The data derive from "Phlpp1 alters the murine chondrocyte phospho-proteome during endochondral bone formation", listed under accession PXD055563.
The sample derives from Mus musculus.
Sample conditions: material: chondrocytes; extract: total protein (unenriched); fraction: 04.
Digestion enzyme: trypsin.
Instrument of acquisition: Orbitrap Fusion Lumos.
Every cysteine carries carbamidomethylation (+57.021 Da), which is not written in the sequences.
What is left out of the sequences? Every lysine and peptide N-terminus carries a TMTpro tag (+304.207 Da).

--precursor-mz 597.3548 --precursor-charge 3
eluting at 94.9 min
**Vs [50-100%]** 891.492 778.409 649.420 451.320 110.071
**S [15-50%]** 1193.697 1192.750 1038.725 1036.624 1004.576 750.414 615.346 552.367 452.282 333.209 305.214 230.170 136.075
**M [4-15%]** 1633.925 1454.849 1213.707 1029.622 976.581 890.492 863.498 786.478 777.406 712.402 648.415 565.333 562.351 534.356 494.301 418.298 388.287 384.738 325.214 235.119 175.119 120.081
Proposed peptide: FYYLIHPTK
Reliability: 99%
Runners-up: none close
Elemental formula: C76[13C]14H134N14[15N]4O19
Error: +0.1 ppm
Intensity explained: 74%
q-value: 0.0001
From protein: Hyaluronan and proteoglycan link protein 1 (Hapln1, Q9QUP5)
Species: Mus musculus
Measured neutral mass: 1789.043 Da
Ions assigned: 110.071 immonium H, 120.081 immonium F, 136.075 immonium Y, 235.119 int. HP, 305.214 cleaved tag, 325.214 y3^2, 384.738 y4-H2O^2, 451.320 y1, 452.282 b1, 534.356 y2-H2O, 552.367 y2, 615.346 b2, 649.420 y3, 750.414 a3, 778.409 b3, 786.478 y4, 863.498 a4, 891.492 b4, 976.581 a5, 1004.576 b5